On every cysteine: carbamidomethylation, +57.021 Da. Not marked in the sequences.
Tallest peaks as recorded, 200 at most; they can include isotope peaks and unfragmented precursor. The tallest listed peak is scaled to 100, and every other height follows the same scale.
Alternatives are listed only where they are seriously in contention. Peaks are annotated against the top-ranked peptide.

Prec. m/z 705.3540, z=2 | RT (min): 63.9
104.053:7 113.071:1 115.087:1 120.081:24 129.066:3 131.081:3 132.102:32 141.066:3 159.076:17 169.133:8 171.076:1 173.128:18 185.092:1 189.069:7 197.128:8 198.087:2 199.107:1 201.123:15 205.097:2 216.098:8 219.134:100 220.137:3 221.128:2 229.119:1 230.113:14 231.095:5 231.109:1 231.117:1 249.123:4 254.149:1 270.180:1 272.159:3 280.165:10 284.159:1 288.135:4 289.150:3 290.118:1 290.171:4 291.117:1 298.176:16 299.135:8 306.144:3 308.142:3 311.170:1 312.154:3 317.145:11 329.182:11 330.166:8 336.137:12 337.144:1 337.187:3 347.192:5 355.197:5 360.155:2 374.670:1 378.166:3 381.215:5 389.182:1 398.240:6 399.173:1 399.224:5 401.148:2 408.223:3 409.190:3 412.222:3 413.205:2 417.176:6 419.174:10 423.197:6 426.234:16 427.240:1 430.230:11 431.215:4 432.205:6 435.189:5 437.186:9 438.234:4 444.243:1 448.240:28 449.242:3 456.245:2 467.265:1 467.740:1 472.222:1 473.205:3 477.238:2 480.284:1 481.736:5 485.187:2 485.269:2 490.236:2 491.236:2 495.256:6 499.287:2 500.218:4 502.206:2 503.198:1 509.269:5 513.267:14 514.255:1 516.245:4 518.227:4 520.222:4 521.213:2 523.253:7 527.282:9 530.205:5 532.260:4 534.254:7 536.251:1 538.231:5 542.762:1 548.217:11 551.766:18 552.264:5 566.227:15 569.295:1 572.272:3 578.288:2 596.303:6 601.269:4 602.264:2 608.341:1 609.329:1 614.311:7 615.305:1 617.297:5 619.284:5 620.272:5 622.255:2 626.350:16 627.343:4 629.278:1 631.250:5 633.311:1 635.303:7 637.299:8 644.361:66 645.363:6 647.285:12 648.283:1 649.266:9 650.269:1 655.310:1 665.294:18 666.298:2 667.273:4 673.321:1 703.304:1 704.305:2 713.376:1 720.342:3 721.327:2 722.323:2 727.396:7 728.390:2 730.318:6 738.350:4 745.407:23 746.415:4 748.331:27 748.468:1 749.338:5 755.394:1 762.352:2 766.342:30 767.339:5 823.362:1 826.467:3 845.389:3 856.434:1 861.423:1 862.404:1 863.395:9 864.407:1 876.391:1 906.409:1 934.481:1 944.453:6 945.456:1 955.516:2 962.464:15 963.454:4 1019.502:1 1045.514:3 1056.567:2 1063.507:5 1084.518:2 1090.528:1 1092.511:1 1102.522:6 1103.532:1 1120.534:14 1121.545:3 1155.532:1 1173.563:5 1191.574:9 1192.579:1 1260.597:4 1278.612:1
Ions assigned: 104.053 = immonium M; 120.081 = immonium F; 129.066 = internal GA; 131.081 = internal TG-CO; 132.102 = y1; 141.066 = internal TG-H2O; 159.076 = internal TG; 169.133 = internal PV-CO; 189.069 = b2; 197.128 = internal PV; 198.087 = internal GAS-H2O; 199.107 = internal TP; 201.123 = y2-H2O; 205.097 = internal GF; 216.098 = internal GAS; 219.134 = y2; 220.137 = y2 isotope; 221.128 = internal FT-CO; 229.119 = internal EV; 230.113 = internal TGA; 231.095 = internal TE; 231.117 = internal TGA isotope; 249.123 = internal FT; 272.159 = y3-H2O; 280.165 = internal VTP-H2O; 288.135 = internal GFT-H2O; 290.171 = y3; 298.176 = internal VTP; 306.144 = internal GFT; 308.142 = a3; 312.154 = internal TEV-H2O; 317.145 = internal TGAS; 329.182 = y4-H2O; 330.166 = internal TEV; 336.137 = b3; 337.144 = b3 isotope; 347.192 = y4; 355.197 = internal PVTG; 360.155 = internal FTE-H2O; 378.166 = internal FTE; 399.224 = internal TPVT; 409.190 = a4; 419.174 = b4-H2O; 426.234 = internal PVTGA; 427.240 = internal PVTGA isotope; 430.230 = y5-H2O; 431.215 = internal TEVT; 435.189 = internal GFTE; 437.186 = b4; 448.240 = y5; 449.242 = y5 isotope; 477.238 = internal FTEV; 513.267 = internal PVTGAS; 538.231 = a5; 548.217 = b5-H2O; 566.227 = b5; 626.350 = y7-H2O; 637.299 = a6; 644.361 = y7; 645.363 = y7 isotope; 647.285 = b6-H2O; 648.283 = b6-H2O isotope; 665.294 = b6; 666.298 = b6 isotope; 727.396 = y8-H2O; 738.350 = a7; 745.407 = y8; 746.415 = y8 isotope; 748.331 = b7-H2O; 749.338 = b7-H2O isotope; 766.342 = b7; 767.339 = b7 isotope; 826.467 = y9-H2O; 845.389 = b8-H2O; 863.395 = b8; 944.453 = b9-H2O; 945.456 = b9-H2O isotope; 955.516 = y10-H2O; 962.464 = b9; 1063.507 = b10; 1102.522 = b11-H2O; 1103.532 = b11-H2O isotope; 1120.534 = b11; 1121.545 = b11 isotope; 1173.563 = b12-H2O; 1191.574 = b12; 1192.579 = b12 isotope; 1260.597 = b13-H2O; 1278.612 = b13
Top hit: MGFTEVTPVTGASL
ID confidence: 0.98
Modifications: none; Chemical formula: C62H100N14O21S; Theoretical neutral mass: 1408.6908 Da; Error: +1.9 ppm; Backbone bonds with an ion: 12 of 13; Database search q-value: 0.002; Protein's organism: Homo sapiens; Observed mass: 1408.693 Da; Cleavage: one end was not made by the enzyme; Order taken from the database: M1-G2

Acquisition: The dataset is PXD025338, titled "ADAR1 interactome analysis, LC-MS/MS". The sample was obtained from Homo sapiens. The sample was digested using trypsin. Spectra were acquired by HCD fragmentation; the instrument was Q Exactive.